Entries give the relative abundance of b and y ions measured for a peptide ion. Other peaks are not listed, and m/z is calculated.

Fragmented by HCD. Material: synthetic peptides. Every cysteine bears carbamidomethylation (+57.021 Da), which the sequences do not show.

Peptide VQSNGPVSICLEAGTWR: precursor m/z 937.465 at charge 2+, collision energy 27
175.119 14 y1
228.134 45 b2
315.166 13 b3
361.198 7 y2
429.209 4 b4
462.246 5 y3
486.231 5 b5
519.267 31 y4
590.305 37 y5
694.853 7 y12^2
719.347 30 y6
823.901 6 y15^2
832.431 23 y7
992.462 87 y8
1105.546 42 y9
1192.578 100 y10
1291.646 6 y11
1388.699 46 y12
1445.721 29 y13
1559.763 15 y14
1646.796 31 y15

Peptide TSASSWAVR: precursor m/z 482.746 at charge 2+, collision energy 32
175.119 27 y1
189.087 33 b2
260.124 3 b3
266.156 2 y4^2
274.187 6 y2
309.672 2 y5^2
345.224 18 y3
531.304 28 y4
618.336 44 y5
705.368 90 y6
776.405 100 y7
863.437 27 y8

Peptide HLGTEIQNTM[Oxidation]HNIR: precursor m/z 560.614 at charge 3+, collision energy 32
175.119 24 y1
251.150 100 b2
269.635 1 b5^2
270.156 11 y4^2
288.203 11 y2
308.172 4 b3
326.177 6 b6^2
343.674 5 y5^2
390.206 3 b7^2
394.198 10 y6^2
402.246 25 y3
409.219 6 b4
447.227 2 b8^2
451.219 5 y7^2
497.751 6 b9^2
515.248 7 y8^2
538.262 74 b5
571.790 16 y9^2
636.312 5 y10^2
639.798 1 b11^2
651.346 45 b6
686.340 21 y5
686.836 7 y11^2
696.820 5 b12^2
715.346 54 y12^2
753.362 1 b13^2
771.888 22 y13^2
779.405 19 b7
787.388 19 y6
893.448 9 b8
901.431 34 y7
994.495 3 b9
1029.489 22 y8
1141.531 2 b10
1142.573 5 y9

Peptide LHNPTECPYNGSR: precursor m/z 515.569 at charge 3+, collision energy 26
251.150 21 b2
282.150 2 b5^2
319.172 7 y3
346.672 5 b6^2
347.169 49 y6^2
365.193 10 b3
426.687 8 b7^2
427.185 20 y7^2
433.215 27 y4
563.294 4 b5
596.279 14 y5
642.277 3 b11^2
647.778 4 y11^2
692.336 26 b6
693.331 100 y6
716.307 7 y12^2
852.367 23 b7
853.362 13 y7

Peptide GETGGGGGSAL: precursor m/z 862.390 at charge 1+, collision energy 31
203.139 35 y2
288.119 35 b3
290.171 30 y3
402.162 35 b5
459.183 35 b6
461.235 48 y6
516.205 63 b7
518.257 35 y7
573.226 89 b8
575.278 89 y8
660.258 72 b9
676.326 100 y9
731.295 85 b10

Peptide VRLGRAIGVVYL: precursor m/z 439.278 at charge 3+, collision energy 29
132.102 23 y1
295.165 14 y2
412.267 4 b8^2
461.801 36 b9^2
511.335 100 b10^2
592.867 46 b11^2
922.594 1 b9
1021.663 1 b10

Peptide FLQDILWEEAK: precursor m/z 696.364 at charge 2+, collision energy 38
147.113 24 y1
218.150 53 y2
261.160 37 b2
347.193 38 y3
389.218 7 b3
476.235 64 y4
504.245 12 b4
662.314 100 y5
775.398 64 y6
888.483 25 y7
1003.509 39 y8
1131.568 23 y9
1244.652 3 y10